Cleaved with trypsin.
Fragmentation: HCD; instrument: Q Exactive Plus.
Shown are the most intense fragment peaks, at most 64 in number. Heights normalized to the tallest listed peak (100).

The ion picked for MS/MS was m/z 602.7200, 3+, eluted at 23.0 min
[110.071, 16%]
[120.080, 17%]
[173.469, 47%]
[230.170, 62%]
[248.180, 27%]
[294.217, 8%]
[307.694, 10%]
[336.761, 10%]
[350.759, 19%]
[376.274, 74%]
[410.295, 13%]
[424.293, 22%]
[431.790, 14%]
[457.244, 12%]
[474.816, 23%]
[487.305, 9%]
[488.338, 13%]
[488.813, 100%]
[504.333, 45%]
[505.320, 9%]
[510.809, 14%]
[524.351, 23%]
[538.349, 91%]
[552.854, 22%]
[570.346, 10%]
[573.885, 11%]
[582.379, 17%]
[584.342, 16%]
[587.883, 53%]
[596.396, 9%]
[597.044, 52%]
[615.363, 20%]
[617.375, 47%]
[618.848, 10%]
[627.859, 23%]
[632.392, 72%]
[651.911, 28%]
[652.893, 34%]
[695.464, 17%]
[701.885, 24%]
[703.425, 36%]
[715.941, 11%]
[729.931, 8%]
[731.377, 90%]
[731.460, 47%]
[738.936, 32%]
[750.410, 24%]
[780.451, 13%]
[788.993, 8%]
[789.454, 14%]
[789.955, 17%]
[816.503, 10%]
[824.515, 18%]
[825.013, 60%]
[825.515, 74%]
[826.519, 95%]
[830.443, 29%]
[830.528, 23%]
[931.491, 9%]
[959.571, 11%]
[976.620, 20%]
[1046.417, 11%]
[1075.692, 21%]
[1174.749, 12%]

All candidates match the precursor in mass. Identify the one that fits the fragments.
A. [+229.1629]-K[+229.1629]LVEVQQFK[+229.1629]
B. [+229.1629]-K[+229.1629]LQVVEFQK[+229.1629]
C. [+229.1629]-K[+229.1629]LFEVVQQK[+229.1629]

Candidate C.

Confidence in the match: 0.99
Fragment ions: 120.08 = immonium F, 230.17 = intact tag, 294.22 = b1++, 350.76 = b2++, 376.27 = y1, 424.29 = b3++, 487.31 = y2-NH3, 488.81 = b4++, 504.33 = y2, 538.35 = b5++, 587.88 = b6++, 597.04 = precursor-NH3+++, 615.36 = y3-NH3, 632.39 = y3, 651.91 = b7++, 715.94 = b8++, 731.46 = y4, 830.53 = y5, 959.57 = y6, 976.62 = b4, 1075.69 = b5, 1174.75 = b6